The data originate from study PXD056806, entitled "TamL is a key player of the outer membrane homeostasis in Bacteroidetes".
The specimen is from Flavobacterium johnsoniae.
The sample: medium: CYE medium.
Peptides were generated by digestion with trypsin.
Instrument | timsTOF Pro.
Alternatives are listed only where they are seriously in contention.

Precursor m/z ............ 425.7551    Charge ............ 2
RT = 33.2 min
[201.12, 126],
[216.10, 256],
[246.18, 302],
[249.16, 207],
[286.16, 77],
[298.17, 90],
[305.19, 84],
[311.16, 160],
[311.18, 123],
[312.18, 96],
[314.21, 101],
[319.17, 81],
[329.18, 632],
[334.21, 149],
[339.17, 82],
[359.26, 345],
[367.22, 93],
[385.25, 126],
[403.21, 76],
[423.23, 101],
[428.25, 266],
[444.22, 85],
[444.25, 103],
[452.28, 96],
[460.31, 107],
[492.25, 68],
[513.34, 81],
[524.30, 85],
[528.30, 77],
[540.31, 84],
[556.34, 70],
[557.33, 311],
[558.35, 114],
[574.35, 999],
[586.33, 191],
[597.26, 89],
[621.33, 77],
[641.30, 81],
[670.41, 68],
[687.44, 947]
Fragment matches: y(2) 246.18, y(3) 359.26, y(4) 460.31, y(5) 574.35, y(6) 687.44, b(4) 492.25, y(5)-H2O 556.34, y(5)-NH3 557.33, y(6)-NH3 670.41, a(2) 249.16, TIV internal 314.21, LNT internal 329.18
Peptide call: YLNTIVK
Confidence: 99%
Mods: none | Theoretical neutral mass: 849.4960 Da | Precursor error: -0.4 ppm | Bonds covered: 5 of 6 | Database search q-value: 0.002 | Protein: Translocation and assembly module TamB C-terminal domain-containing protein (SAMN05444388_10262, A0A1M5IEC4) | Location: 432-438 | Observed mass: 849.496 Da